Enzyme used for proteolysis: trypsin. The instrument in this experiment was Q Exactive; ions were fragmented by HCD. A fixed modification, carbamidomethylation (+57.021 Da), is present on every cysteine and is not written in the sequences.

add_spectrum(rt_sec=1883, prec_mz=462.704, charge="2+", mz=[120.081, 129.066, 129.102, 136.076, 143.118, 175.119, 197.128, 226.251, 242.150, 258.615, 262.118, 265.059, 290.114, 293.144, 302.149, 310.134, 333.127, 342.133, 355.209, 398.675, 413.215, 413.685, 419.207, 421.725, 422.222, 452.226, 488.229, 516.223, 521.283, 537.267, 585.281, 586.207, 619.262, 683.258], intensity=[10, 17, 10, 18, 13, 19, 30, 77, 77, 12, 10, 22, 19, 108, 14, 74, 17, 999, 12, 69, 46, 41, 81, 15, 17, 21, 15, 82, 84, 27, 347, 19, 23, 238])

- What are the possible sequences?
  1. AGLPS(ph)PM(ox)R: 0.99

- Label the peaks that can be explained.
  129.066: b2
175.119: y1
242.150: b3
265.059: internal-PS(ph)
293.144: y5-H3PO4^2
310.134: y5-CH4SO^2
333.127: y5-H2O^2
342.133: y5^2
355.209: y3-CH4SO
398.675: y6^2
419.207: y3
488.229: y4-H3PO4
585.281: y5-H3PO4
586.207: y4
619.262: y5-CH4SO
683.258: y5